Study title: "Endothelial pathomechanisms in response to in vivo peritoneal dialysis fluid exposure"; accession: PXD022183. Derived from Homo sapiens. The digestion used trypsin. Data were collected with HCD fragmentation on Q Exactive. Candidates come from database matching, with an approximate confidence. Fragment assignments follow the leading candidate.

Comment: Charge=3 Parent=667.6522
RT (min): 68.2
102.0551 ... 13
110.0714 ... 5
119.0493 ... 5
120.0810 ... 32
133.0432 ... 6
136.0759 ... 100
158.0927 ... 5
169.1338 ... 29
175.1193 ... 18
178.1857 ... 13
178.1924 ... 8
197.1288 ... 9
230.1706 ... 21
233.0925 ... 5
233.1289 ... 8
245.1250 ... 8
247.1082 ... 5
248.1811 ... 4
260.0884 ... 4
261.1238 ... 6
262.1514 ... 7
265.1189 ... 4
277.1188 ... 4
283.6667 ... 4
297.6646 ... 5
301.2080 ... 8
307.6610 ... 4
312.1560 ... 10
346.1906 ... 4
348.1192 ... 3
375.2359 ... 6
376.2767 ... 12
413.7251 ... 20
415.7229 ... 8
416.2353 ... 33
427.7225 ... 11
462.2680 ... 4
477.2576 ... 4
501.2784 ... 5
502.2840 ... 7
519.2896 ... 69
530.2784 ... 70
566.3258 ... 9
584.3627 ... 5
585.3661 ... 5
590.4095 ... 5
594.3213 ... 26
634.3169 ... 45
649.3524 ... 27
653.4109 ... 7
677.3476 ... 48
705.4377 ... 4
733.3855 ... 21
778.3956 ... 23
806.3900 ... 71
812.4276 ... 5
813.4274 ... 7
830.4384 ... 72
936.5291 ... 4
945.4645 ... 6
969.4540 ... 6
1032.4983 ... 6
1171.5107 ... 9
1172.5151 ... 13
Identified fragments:
y1 +R	175.1193
y2 +S	262.1514
y3 +I	375.2359
y4 +S	462.2680
y5 +G	519.2896
y6 +D	634.3169
y7 +V	733.3855
y8 +P	830.4384
y8 2+	415.7229
y9 +D	945.4645
y10 +S	1032.4983
b1 +[+229.1629]-A	301.2080
b2 +D	416.2353
b3 +N	530.2784
b4 +F	677.3476
b5 +E	806.3900
b6 +Y	969.4540
b8 +SD	1171.5107
y1-NH3	158.0927
y2-NH3	245.1250
y5-H2O	501.2784
y8-H2O	812.4276
a3	502.2840
a4	649.3524
a5	778.3956
int. PV-CO	169.1338
int. PV	197.1288
int. DGS	260.0884
int. FE	277.1188
int. DPV	312.1560
E immonium	102.0551
F immonium	120.0810
Y immonium	136.0759
cleaved tag	230.1706
b8 isotope	1172.5151
Peptide call: [+229.1629]-ADNFEYSDPVDGSISR (99%)
Mods: a TMT 6/10/11-plex tag on the N-terminus
Backbone bonds with an ion: 15 of 15
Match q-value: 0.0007
Protein's organism: Homo sapiens
Observed mass: 1999.935 Da
Stretches of unproven order: none